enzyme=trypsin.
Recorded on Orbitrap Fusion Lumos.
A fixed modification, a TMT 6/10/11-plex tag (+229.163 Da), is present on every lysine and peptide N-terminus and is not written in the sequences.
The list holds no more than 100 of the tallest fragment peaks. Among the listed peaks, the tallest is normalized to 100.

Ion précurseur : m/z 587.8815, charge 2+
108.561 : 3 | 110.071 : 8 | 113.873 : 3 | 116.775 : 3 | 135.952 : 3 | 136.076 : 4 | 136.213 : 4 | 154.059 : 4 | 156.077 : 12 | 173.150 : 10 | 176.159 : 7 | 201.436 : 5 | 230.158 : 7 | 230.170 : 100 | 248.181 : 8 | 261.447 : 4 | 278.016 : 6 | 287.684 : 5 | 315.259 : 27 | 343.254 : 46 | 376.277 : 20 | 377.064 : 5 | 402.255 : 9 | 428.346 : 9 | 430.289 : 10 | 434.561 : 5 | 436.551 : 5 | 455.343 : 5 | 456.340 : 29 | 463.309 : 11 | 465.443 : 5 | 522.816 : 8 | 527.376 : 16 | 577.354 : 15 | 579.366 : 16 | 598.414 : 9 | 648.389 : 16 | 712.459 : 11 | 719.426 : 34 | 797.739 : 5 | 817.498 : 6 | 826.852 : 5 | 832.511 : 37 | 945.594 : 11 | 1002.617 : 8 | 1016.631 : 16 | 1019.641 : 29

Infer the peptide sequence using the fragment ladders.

Precursor m/z = 587.8815, charge = 2+, neutral mass = 1173.748 Da.

Reading the y ions from the C-terminus, with water plus a proton (19.018) as the start:
y1 376.277: +357.259 = K(+229.16)
y2 463.309: +87.032 = S
y3 577.354: +114.045 = N
y4 648.389: +71.035 = A
y5 719.426: +71.037 = A
y6 832.511: +113.085 = L/I
Intact peptide (MH+) less the final y ion: 342.24 = L/I with the terminal +229.16

b ions read from the N-terminal end; the starting point is a proton (1.007):
b1 343.254: +342.247 = L/I with the terminal +229.16
b2 456.340: +113.086 = L/I
b3 527.376: +71.036 = A
b4 598.414: +71.038 = A
b5 712.459: +114.045 = N
Subtracting water and the last b ion from MH+: 444.29 = a gap, perhaps K(+229.16) + S

IIAANSK is the matched peptide, and its calculated mass is 1173.749 Da. The masses do not tell L from I, so that choice is not read from the ladders.

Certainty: firm, 99%
Assigned peaks:
230.170  cleaved tag
315.259  a1
343.254  b1
376.277  y1
428.346  a2
456.340  b2
463.309  y2
527.376  b3
577.354  y3
579.366  prec-NH3++
598.414  b4
648.389  y4
712.459  b5
719.426  y5
832.511  y6